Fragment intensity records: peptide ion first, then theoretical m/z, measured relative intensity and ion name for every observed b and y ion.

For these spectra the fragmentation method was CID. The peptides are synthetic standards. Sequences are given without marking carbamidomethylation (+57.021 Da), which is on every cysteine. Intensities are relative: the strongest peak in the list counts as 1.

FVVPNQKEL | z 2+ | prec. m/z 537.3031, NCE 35
247.144 = 0.468 (b2)
259.153 = 0.001 (y4^2)
261.145 = 0.009 (y2)
316.174 = 0.001 (y5^2)
346.213 = 0.291 (b3)
364.701 = 0.041 (y6^2)
389.239 = 0.019 (y3)
407.235 = 0.008 (b7^2)
414.235 = 0.144 (y7^2)
443.265 = 0.004 (b4)
463.769 = 0.009 (y8^2)
471.756 = 0.290 (b8^2)
517.298 = 0.007 (y4)
557.308 = 0.004 (b5)
631.341 = 0.012 (y5)
685.367 = 0.021 (b6)
728.394 = 1.000 (y6)
813.462 = 0.038 (b7)
827.462 = 0.329 (y7)
926.531 = 0.005 (y8)
942.504 = 0.074 (b8)

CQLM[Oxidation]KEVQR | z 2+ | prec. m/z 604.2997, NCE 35
175.119 = 0.059 (y1)
266.148 = 0.003 (y4^2)
289.096 = 0.429 (b2)
303.178 = 0.176 (y2)
330.195 = 0.007 (y5^2)
339.159 = 0.008 (b5^2)
402.181 = 1.000 (b3)
402.246 = 1.000 (y3)
453.215 = 0.019 (b7^2)
460.255 = 0.162 (y7^2)
517.244 = 0.048 (b8^2)
524.284 = 0.149 (y8^2)
531.289 = 0.793 (y4)
549.216 = 0.233 (b4)
659.383 = 0.565 (y5)
677.311 = 0.103 (b5)
806.354 = 0.647 (b6)
806.419 = 0.647 (y6)
905.422 = 0.107 (b7)
919.503 = 0.597 (y7)
1033.480 = 0.184 (b8)
1047.562 = 0.008 (y8)

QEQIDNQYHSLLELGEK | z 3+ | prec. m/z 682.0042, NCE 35
258.108 = 0.027 (b2)
276.155 = 0.004 (y2)
333.177 = 0.017 (y3)
344.697 = 0.007 (y6^2)
386.167 = 0.011 (b3)
401.239 = 0.001 (y7^2)
446.261 = 0.067 (y4)
499.251 = 0.010 (b4)
513.285 = 0.073 (y9^2)
575.304 = 0.045 (y5)
578.755 = 0.014 (b9^2)
594.817 = 0.073 (y10^2)
614.278 = 0.032 (b5)
622.271 = 0.008 (b10^2)
658.846 = 0.095 (y11^2)
688.388 = 0.061 (y6)
715.867 = 0.401 (y12^2)
728.321 = 0.008 (b6)
735.355 = 0.006 (b12^2)
773.381 = 1.000 (y13^2)
799.876 = 0.008 (b13^2)
801.472 = 0.019 (y7)
829.923 = 0.366 (y14^2)
856.380 = 0.048 (b7)
856.418 = 0.048 (b14^2)
888.504 = 0.077 (y8)
893.952 = 0.199 (y15^2)
958.473 = 0.018 (y16^2)
1019.443 = 0.003 (b8)
1025.563 = 0.029 (y9)
1156.502 = 0.002 (b9)
1188.626 = 0.012 (y10)
1316.684 = 0.002 (y11)
1469.702 = 0.001 (b12)
1768.850 = 0.001 (b15)

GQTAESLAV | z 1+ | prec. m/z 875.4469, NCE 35
287.135 = 0.003 (b3)
302.207 = 0.013 (y3)
358.172 = 0.010 (b4)
389.239 = 0.017 (y4)
487.215 = 0.066 (b5)
518.282 = 0.027 (y5)
574.247 = 0.073 (b6)
589.319 = 0.021 (y6)
687.331 = 0.728 (b7)
690.367 = 0.052 (y7)
758.368 = 1.000 (b8)
818.425 = 0.002 (y8)

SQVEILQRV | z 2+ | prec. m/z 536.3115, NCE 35
216.098 = 0.218 (b2)
258.169 = 0.002 (y4^2)
274.187 = 0.130 (y2)
314.711 = 0.002 (y5^2)
315.166 = 0.120 (b3)
379.232 = 0.001 (y6^2)
402.246 = 0.185 (y3)
428.766 = 0.030 (y7^2)
444.209 = 0.095 (b4)
477.772 = 1.000 (b8^2)
492.795 = 0.008 (y8^2)
515.330 = 0.255 (y4)
557.293 = 0.125 (b5)
628.414 = 0.153 (y5)
670.377 = 0.107 (b6)
757.457 = 0.296 (y6)
798.436 = 0.069 (b7)
856.525 = 0.356 (y7)
954.537 = 0.009 (b8)
984.584 = 0.001 (y8)

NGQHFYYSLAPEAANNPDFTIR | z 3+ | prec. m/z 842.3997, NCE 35
288.203 = 0.014 (y2)
300.130 = 0.004 (b3)
326.177 = 0.001 (y5^2)
374.164 = 0.001 (b6^2)
374.703 = 0.004 (y6^2)
389.251 = 0.100 (y3)
431.725 = 0.007 (y7^2)
437.189 = 0.008 (b4)
499.212 = 0.012 (b8^2)
524.265 = 0.016 (y9^2)
536.319 = 0.082 (y4)
555.754 = 0.046 (b9^2)
559.783 = 0.016 (y10^2)
584.258 = 0.028 (b5)
591.272 = 0.171 (b10^2)
624.304 = 0.004 (y11^2)
639.799 = 0.012 (b11^2)
651.346 = 0.038 (y5)
672.831 = 1.000 (y12^2)
704.320 = 0.041 (b12^2)
708.349 = 0.112 (y13^2)
739.839 = 0.170 (b13^2)
747.321 = 0.026 (b6)
748.399 = 0.566 (y6)
764.891 = 0.008 (y14^2)
775.357 = 0.200 (b14^2)
808.407 = 0.030 (y15^2)
832.379 = 0.165 (b15^2)
862.442 = 0.195 (y7)
889.400 = 0.629 (b16^2)
889.939 = 0.629 (y16^2)
910.384 = 0.039 (b7)
937.926 = 0.023 (b17^2)
971.471 = 0.005 (y17^2)
976.485 = 0.250 (y8)
995.440 = 0.061 (b18^2)
997.416 = 0.033 (b8)
1047.522 = 0.167 (y9)
1068.974 = 0.295 (b19^2)
1110.500 = 0.111 (b9)
1113.534 = 0.011 (y19^2)
1118.559 = 0.054 (y10)
1119.498 = 0.143 (b20^2)
1181.537 = 0.677 (b10)
1247.601 = 0.011 (y11)
1278.590 = 0.002 (b11)
1344.654 = 0.190 (y12)
1407.633 = 0.018 (b12)
1415.691 = 0.011 (y13)
1478.670 = 0.010 (b13)
1528.775 = 0.001 (y14)
1549.707 = 0.007 (b14)
1615.807 = 0.001 (y15)
1663.750 = 0.001 (b15)
1777.793 = 0.003 (b16)
1778.871 = 0.001 (y16)

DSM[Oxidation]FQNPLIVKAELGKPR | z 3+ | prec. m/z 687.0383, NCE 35
203.066 = 0.004 (b2)
229.148 = 0.002 (y4^2)
272.172 = 0.009 (y2)
285.690 = 0.004 (y5^2)
350.102 = 0.082 (b3)
350.211 = 0.082 (y6^2)
400.267 = 0.012 (y3)
449.777 = 0.039 (y8^2)
457.288 = 0.041 (y4)
497.170 = 0.036 (b4)
499.311 = 0.045 (y9^2)
555.853 = 0.039 (y10^2)
570.372 = 0.037 (y5)
612.395 = 0.032 (y11^2)
625.229 = 0.069 (b5)
645.332 = 0.022 (b11^2)
660.922 = 0.203 (y12^2)
680.850 = 0.020 (b12^2)
699.415 = 0.034 (y6)
717.943 = 0.479 (y13^2)
739.272 = 0.028 (b6)
745.371 = 0.018 (b13^2)
770.452 = 0.046 (y7)
781.972 = 0.668 (y14^2)
801.913 = 0.026 (b14^2)
830.424 = 0.024 (b15^2)
836.324 = 0.017 (b7)
855.507 = 1.000 (y15^2)
894.472 = 0.011 (b16^2)
898.547 = 0.016 (y8)
929.024 = 0.050 (y16^2)
942.998 = 0.019 (b17^2)
949.408 = 0.012 (b8)
972.540 = 0.008 (y17^2)
997.615 = 0.006 (y9)
1062.492 = 0.016 (b9)
1110.699 = 0.005 (y10)
1161.561 = 0.011 (b10)
1223.783 = 0.001 (y11)
1320.836 = 0.002 (y12)
1489.736 = 0.001 (b13)

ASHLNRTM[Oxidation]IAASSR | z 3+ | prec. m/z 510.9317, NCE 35
159.076 = 0.004 (b2)
175.095 = 0.012 (y3^2)
175.119 = 0.012 (y1)
205.113 = 0.001 (b4^2)
246.132 = 0.004 (y5^2)
262.135 = 0.008 (b5^2)
262.151 = 0.008 (y2)
296.135 = 0.163 (b3)
302.674 = 0.005 (y6^2)
340.185 = 0.043 (b6^2)
349.183 = 0.035 (y3)
376.192 = 0.009 (y7^2)
390.709 = 0.045 (b7^2)
409.219 = 0.101 (b4)
420.220 = 0.114 (y4)
426.716 = 0.019 (y8^2)
464.227 = 0.193 (b8^2)
491.257 = 0.185 (y5)
504.766 = 0.362 (y9^2)
520.769 = 0.066 (b9^2)
523.262 = 0.030 (b5)
556.287 = 0.091 (b10^2)
561.788 = 0.459 (y10^2)
591.806 = 0.021 (b11^2)
604.341 = 0.104 (y6)
618.330 = 1.000 (y11^2)
635.322 = 0.015 (b12^2)
678.838 = 0.010 (b13^2)
679.363 = 0.022 (b6)
686.859 = 0.205 (y12^2)
730.375 = 0.009 (y13^2)
751.377 = 0.021 (y7)
780.411 = 0.006 (b7)
852.424 = 0.024 (y8)
927.447 = 0.006 (b8)
1040.531 = 0.003 (b9)
1111.568 = 0.001 (b10)

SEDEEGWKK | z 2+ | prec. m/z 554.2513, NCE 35
217.082 = 0.299 (b2)
259.658 = 0.038 (y4^2)
275.208 = 0.141 (y2)
324.179 = 0.039 (y5^2)
332.109 = 0.259 (b3)
388.701 = 0.068 (y6^2)
446.214 = 0.850 (y7^2)
461.151 = 0.237 (b4)
461.287 = 0.237 (y3)
481.199 = 0.026 (b8^2)
510.735 = 0.145 (y8^2)
518.309 = 0.561 (y4)
590.194 = 0.045 (b5)
647.216 = 0.506 (b6)
647.351 = 0.506 (y5)
776.394 = 0.510 (y6)
833.295 = 0.194 (b7)
891.421 = 1.000 (y7)
961.390 = 0.116 (b8)
1020.463 = 0.018 (y8)

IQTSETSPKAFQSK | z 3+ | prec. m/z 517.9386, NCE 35
234.145 = 0.002 (y2)
242.150 = 0.131 (b2)
255.140 = 0.001 (y4^2)
290.658 = 0.001 (y5^2)
343.198 = 0.018 (b3)
362.203 = 0.001 (y3)
403.232 = 0.012 (y7^2)
430.230 = 0.001 (b4)
446.748 = 0.012 (y8^2)
497.272 = 0.129 (y9^2)
509.272 = 0.019 (y4)
522.272 = 0.001 (b10^2)
559.272 = 0.009 (b5)
561.793 = 0.020 (y10^2)
580.309 = 0.004 (y5)
605.309 = 0.078 (y11^2)
655.833 = 1.000 (y12^2)
659.836 = 0.004 (b12^2)
660.320 = 0.004 (b6)
703.352 = 0.016 (b13^2)
708.404 = 0.001 (y6)
719.862 = 0.098 (y13^2)
747.352 = 0.001 (b7)
805.457 = 0.006 (y7)
844.405 = 0.001 (b8)
892.489 = 0.001 (y8)
993.536 = 0.001 (y9)
1043.537 = 0.001 (b10)

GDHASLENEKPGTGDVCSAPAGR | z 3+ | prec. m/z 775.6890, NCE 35
236.137 = 0.002 (y5^2)
291.138 = 0.010 (b6^2)
303.178 = 0.017 (y3)
310.115 = 0.114 (b3)
359.669 = 0.004 (y7^2)
381.152 = 0.093 (b4)
400.230 = 0.162 (y4)
409.203 = 0.022 (y8^2)
412.680 = 0.022 (b8^2)
468.184 = 0.134 (b5)
471.267 = 0.074 (y5)
495.227 = 0.013 (y10^2)
541.249 = 0.025 (b10^2)
558.299 = 0.129 (y6)
574.262 = 0.049 (y12^2)
581.268 = 0.160 (b6)
622.788 = 0.803 (y13^2)
686.836 = 0.241 (y14^2)
697.321 = 0.043 (b14^2)
710.310 = 0.183 (b7)
718.330 = 1.000 (y7)
751.357 = 0.122 (y15^2)
754.834 = 0.289 (b15^2)
804.368 = 0.212 (b16^2)
808.378 = 0.305 (y16^2)
817.398 = 0.258 (y8)
824.353 = 0.084 (b8)
872.900 = 0.479 (y17^2)
929.442 = 0.378 (y18^2)
932.425 = 0.046 (y9)
953.396 = 0.214 (b9)
963.418 = 0.102 (b19^2)
989.447 = 0.126 (y10)
1047.463 = 0.006 (b21^2)
1077.006 = 0.018 (y21^2)
1081.491 = 0.171 (b10)
1090.495 = 0.021 (y11)
1134.519 = 0.011 (y22^2)
1147.516 = 0.044 (y12)
1244.569 = 0.507 (y13)
1372.664 = 0.021 (y14)
1607.730 = 0.003 (b16)

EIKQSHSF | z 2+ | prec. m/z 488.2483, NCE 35
166.086 = 0.117 (y1)
239.108 = 0.003 (y4^2)
243.134 = 0.075 (b2)
250.147 = 0.004 (b4^2)
253.118 = 0.507 (y2)
303.138 = 0.007 (y5^2)
362.193 = 0.154 (b6^2)
367.185 = 0.365 (y6^2)
371.229 = 0.061 (b3)
390.177 = 0.083 (y3)
405.709 = 0.537 (b7^2)
423.727 = 1.000 (y7^2)
477.209 = 0.145 (y4)
499.287 = 0.040 (b4)
586.320 = 0.024 (b5)
605.268 = 0.237 (y5)
723.378 = 0.222 (b6)
733.363 = 0.366 (y6)
810.410 = 0.036 (b7)
846.447 = 0.009 (y7)

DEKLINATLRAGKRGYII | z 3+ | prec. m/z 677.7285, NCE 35
245.077 = 0.017 (b2)
245.186 = 0.017 (y2)
300.174 = 0.002 (b5^2)
311.190 = 0.006 (y5^2)
357.195 = 0.007 (b6^2)
373.172 = 0.030 (b3)
375.237 = 0.002 (y6^2)
403.748 = 0.002 (y7^2)
408.249 = 0.003 (y3)
439.266 = 0.006 (y8^2)
443.237 = 0.001 (b8^2)
465.271 = 0.004 (y4)
486.256 = 0.159 (b4)
499.779 = 0.004 (b9^2)
517.317 = 0.012 (y9^2)
573.859 = 0.027 (y10^2)
577.830 = 0.014 (b10^2)
599.340 = 0.046 (b5)
613.349 = 0.033 (b11^2)
621.372 = 0.030 (y5)
624.383 = 0.064 (y11^2)
641.859 = 0.051 (b12^2)
659.901 = 0.146 (y12^2)
705.907 = 0.006 (b13^2)
713.383 = 0.006 (b6)
716.923 = 0.375 (y13^2)
749.467 = 0.012 (y6)
773.465 = 1.000 (y14^2)
783.957 = 0.017 (b14^2)
784.420 = 0.016 (b7)
806.488 = 0.016 (y7)
812.468 = 0.011 (b15^2)
830.007 = 0.890 (y15^2)
877.525 = 0.034 (y8)
894.000 = 0.312 (b16^2)
894.054 = 0.312 (y16^2)
950.542 = 0.049 (b17^2)
958.576 = 0.005 (y17^2)
998.552 = 0.005 (b9)
1033.626 = 0.002 (y9)
1146.711 = 0.001 (y10)
1154.653 = 0.001 (b10)
1225.690 = 0.003 (b11)
1247.758 = 0.001 (y11)
1282.711 = 0.001 (b12)